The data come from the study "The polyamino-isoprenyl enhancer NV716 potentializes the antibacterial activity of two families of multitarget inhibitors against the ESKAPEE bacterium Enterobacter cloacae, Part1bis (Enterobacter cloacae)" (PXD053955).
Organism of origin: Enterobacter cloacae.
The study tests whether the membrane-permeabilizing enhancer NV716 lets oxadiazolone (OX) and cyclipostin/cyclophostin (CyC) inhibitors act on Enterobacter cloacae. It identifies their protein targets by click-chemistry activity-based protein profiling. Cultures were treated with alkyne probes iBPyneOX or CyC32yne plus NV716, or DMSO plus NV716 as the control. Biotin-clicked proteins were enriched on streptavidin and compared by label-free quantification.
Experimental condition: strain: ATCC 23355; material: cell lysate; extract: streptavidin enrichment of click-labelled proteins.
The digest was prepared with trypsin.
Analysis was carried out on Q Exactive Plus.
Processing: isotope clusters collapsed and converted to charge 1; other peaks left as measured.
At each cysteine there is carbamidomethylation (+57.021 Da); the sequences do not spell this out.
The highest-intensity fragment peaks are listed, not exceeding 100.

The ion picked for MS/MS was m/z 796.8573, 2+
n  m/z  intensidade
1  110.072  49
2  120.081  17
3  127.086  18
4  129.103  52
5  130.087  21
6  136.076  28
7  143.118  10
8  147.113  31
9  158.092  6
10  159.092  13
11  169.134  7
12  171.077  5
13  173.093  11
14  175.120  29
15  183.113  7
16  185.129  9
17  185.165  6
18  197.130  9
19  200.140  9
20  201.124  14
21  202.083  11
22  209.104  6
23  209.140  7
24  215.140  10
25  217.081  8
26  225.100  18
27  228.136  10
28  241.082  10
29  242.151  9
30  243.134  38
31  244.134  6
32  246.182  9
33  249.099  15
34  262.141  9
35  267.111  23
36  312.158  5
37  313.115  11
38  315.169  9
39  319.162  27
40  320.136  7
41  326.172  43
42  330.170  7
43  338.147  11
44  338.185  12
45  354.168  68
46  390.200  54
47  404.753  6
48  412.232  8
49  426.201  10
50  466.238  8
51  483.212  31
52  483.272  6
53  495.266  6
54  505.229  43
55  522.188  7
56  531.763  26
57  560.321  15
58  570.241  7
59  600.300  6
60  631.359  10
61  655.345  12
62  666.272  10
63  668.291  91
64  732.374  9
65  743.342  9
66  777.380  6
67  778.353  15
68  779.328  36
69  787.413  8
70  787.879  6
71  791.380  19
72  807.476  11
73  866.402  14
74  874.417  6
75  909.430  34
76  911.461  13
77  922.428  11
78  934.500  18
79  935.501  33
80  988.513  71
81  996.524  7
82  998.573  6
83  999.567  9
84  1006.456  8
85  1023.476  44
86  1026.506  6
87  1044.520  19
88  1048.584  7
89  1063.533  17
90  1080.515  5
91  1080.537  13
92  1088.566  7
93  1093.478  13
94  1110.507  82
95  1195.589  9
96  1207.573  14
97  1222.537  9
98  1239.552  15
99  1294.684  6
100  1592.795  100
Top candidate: [-17.0265]-QEIESNLQYDAGDK
Chance of being right: 0.99
Elemental formula: C67H101N17O28 | Calculated monoisotopic mass: 1591.7002 Da | Precursor mass error: -0.1 ppm | Explained intensity: 43% | Precursor neutral mass: 1591.700 Da | Order not fixed by the main ion series: Q1-E2, L7-Q8
Peak annotations: 668.291 is y6; 1110.507 is y10; 354.168 is b3; 390.200 is y4; 129.103 is y1-H2O; 1023.476 is y9; 505.229 is y5; 326.172 is a3; 779.328 is y7-NH3; 909.430 is y8; 147.113 is y1; 483.212 is b4; 136.076 is immonium Y; 319.162 is y3; 130.087 is y1-NH3; 1239.552 is y11; 1093.478 is y10-NH3; 241.082 is b2; 666.272 is b6-H2O; 315.169 is SNL internal; 1222.537 is y11-NH3; 262.141 is y2; 1006.456 is y9-NH3; 570.241 is b5; 244.134 is y2-H2O